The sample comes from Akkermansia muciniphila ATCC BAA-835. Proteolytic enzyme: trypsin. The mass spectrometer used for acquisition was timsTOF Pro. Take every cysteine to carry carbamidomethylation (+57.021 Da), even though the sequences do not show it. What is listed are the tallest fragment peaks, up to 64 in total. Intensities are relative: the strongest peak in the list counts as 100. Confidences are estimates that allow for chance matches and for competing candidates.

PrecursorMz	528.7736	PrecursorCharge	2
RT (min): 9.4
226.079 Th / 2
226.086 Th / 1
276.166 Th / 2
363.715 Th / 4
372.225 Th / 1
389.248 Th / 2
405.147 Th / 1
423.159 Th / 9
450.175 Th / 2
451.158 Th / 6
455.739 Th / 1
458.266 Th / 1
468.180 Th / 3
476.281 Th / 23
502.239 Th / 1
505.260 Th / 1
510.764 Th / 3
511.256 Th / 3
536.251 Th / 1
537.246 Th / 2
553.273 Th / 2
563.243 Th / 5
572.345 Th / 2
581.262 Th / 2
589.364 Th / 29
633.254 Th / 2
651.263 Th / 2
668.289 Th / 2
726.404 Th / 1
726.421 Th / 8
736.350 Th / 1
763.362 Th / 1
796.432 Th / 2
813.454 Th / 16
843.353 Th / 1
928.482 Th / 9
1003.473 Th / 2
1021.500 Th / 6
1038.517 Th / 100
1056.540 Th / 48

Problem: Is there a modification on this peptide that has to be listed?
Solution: No, nothing to report.

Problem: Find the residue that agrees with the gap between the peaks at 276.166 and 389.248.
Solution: The gap comes to 113.082. The residue that fits is leucine or isoleucine (L/I), residue mass 113.084.

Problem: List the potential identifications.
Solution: QDSHLSLTR, 0.99

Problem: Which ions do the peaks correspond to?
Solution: 226.079: b2-H2O; 276.166: y2; 363.715: y6^2; 372.225: y3-NH3; 389.248: y3; 450.175: b4-H2O; 451.158: b4-NH3; 455.739: y8-H2O^2; 458.266: y4-H2O; 468.180: b4; 476.281: y4; 553.273: a5; 572.345: y5-NH3; 581.262: b5; 589.364: y5; 651.263: b6-NH3; 668.289: b6; 726.421: y6; 763.362: b7-H2O; 796.432: y7-NH3; 813.454: y7; 928.482: y8; 1056.540: precursor

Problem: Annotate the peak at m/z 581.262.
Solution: The m/z 581.262 peak is b5, meaning the first 5 residues (QDSHL), charge 1+.